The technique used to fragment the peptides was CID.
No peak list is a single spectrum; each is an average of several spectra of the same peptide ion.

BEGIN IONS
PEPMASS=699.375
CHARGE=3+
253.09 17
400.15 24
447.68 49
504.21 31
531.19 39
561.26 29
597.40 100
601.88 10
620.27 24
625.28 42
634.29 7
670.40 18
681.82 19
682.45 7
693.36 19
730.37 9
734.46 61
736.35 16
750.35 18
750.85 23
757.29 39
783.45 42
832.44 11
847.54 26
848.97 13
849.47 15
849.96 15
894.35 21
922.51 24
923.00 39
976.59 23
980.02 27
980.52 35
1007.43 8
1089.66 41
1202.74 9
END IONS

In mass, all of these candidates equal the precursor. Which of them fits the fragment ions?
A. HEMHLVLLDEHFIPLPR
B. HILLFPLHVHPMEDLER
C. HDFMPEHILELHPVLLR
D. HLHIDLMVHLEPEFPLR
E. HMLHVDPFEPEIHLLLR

C, that is, HDFMPEHILELHPVLLR.

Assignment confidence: secure
Ion assignments: b2 (253.09), b3 (400.15), b7^2+ (447.68), b8^2+ (504.21), b4 (531.19), y5 (597.40), y10^2+ (601.88), b10^2+ (625.28), y11^2+ (670.40), b11^2+ (681.82), p-H2O^3+ (693.36), y6 (734.46), b12^2+ (750.35), b12^2+ M+1 (750.85), b6 (757.29), y13^2+ (783.45), y7 (847.54), y14^2+ (848.97), y14^2+ M+1 (849.47), y14^2+ M+2 (849.96), b7 (894.35), y15^2+ (922.51), y15^2+ M+1 (923.00), y8 (976.59), y16^2+ (980.02), y16^2+ M+1 (980.52), b8 (1007.43), y9 (1089.66), y10 (1202.74)